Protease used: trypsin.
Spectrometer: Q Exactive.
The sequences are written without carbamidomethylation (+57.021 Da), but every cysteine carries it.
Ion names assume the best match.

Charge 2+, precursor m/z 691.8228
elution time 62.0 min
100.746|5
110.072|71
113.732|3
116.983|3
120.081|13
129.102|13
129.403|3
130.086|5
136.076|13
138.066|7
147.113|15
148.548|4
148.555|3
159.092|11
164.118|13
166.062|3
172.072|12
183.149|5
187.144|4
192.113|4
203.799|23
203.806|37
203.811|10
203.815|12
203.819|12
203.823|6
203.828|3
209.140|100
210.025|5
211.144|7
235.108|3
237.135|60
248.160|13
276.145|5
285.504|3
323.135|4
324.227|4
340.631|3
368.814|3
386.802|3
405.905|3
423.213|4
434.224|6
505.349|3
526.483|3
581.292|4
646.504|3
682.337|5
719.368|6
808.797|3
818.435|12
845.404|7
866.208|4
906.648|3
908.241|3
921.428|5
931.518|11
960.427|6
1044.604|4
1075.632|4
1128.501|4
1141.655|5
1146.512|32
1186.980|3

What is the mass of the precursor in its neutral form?
With 1.00728 as the proton mass, (m/z − 1.00728) × 2 = 1381.631 Da.

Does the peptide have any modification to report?
No, none to report.

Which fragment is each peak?
110.072 → imm. H
120.081 → imm. F
129.102 → y1-H2O
130.086 → y1-NH3
136.076 → imm. Y
147.113 → y1
159.092 → imm. W
209.140 → a2
237.135 → b2
248.160 → y2
423.213 → b3
434.224 → y4
581.292 → y5
682.337 → y6
845.404 → y7
960.427 → y8
1128.501 → y9-H2O
1146.512 → y9

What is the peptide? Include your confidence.
* HVWDYTFGETK (prob. 99%)

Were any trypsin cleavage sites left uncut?
No, none.

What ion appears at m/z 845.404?
The peak at m/z 845.404 is y7: the last 7 residues (YTFGETK), charge 1+.